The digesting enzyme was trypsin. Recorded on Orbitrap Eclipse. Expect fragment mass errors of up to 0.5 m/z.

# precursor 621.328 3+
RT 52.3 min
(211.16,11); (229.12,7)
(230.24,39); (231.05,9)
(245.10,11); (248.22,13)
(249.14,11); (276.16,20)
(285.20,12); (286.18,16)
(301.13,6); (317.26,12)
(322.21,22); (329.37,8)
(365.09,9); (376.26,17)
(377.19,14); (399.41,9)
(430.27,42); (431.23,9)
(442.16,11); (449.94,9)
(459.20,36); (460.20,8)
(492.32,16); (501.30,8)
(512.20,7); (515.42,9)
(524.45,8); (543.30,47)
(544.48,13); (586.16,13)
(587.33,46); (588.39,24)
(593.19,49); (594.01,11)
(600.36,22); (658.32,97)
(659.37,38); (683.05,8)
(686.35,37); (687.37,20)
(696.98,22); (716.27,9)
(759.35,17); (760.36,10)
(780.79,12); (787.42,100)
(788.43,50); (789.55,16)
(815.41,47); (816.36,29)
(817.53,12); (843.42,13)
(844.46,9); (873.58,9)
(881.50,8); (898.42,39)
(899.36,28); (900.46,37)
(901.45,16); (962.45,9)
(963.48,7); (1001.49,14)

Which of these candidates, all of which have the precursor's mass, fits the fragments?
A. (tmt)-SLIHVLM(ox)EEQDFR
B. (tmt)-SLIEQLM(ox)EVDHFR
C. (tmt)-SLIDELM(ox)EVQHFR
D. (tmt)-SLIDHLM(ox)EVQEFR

Result: C, (tmt)-SLIDELM(ox)EVQHFR. b and y ion matches: 5 for A, 7 for B, 14 for C and 7 for D.

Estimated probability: 99%
Fragment matches: 787.42 -> b5 | 658.32 -> b4 | 788.43 -> b5 13C | 543.30 -> b3 | 815.41 -> y6 | 587.33 -> y4 | 430.27 -> b2 | 230.24 -> y3²⁺ | 659.37 -> b4 13C | 900.46 -> b6 | 686.35 -> y5 | 459.20 -> y3 | 816.36 -> y6 13C | 588.39 -> y4 13C | 322.21 -> y2 | 687.37 -> y5 13C | 901.45 -> b6 13C | 544.48 -> b3 13C | 317.26 -> b1 | 431.23 -> b2 13C | 962.45 -> y7 | 515.42 -> b7-H2O²⁺ or a3 | 460.20 -> y3 13C | 524.45 -> b7²⁺ | 963.48 -> y7 13C